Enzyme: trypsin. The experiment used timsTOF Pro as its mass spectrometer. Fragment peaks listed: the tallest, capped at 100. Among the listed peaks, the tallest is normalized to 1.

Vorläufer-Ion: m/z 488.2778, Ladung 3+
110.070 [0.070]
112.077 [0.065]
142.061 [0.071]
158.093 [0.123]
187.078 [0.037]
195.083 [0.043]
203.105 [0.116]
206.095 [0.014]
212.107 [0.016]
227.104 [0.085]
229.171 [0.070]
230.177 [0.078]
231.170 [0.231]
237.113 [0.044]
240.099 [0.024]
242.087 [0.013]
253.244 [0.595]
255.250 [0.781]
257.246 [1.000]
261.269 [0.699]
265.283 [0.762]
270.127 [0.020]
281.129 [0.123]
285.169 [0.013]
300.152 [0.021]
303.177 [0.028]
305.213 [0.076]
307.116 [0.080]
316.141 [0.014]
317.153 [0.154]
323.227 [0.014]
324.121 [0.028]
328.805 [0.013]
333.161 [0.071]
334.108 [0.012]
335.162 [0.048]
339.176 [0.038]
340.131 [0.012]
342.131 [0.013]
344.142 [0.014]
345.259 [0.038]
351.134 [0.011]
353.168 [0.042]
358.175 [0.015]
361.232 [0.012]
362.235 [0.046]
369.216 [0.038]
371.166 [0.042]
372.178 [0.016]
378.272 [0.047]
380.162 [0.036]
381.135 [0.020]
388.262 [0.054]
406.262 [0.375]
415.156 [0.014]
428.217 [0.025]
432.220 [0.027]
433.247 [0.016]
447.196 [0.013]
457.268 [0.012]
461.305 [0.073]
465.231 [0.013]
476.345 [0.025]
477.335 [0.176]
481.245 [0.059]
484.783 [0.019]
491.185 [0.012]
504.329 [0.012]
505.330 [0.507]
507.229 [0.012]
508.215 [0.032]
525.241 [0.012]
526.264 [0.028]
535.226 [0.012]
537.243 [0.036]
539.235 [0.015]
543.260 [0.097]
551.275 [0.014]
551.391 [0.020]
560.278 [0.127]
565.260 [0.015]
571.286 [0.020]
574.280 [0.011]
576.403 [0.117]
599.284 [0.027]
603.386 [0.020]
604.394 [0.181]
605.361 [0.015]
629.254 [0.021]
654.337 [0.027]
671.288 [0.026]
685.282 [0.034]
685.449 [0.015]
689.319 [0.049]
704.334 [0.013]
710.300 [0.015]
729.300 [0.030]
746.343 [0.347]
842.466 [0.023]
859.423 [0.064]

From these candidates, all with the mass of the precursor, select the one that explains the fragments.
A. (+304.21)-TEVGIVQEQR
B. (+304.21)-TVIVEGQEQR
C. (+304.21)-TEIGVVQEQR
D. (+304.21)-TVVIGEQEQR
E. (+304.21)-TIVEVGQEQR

Option D. Ion matches (b and y): 4 for A, 6 for B, 4 for C, 9 for D and 4 for E.

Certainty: 99%
What each peak is: 158.093: y1-NH3, 285.169: y2-H2O, 303.177: y2, 305.213: tag ion, 406.262: b1, 428.217: int(IGEQ), 432.220: y3, 477.335: a2, 505.330: b2, 560.278: y4, 576.403: a3, 604.394: b3, 689.319: y5, 746.343: y6, 859.423: y7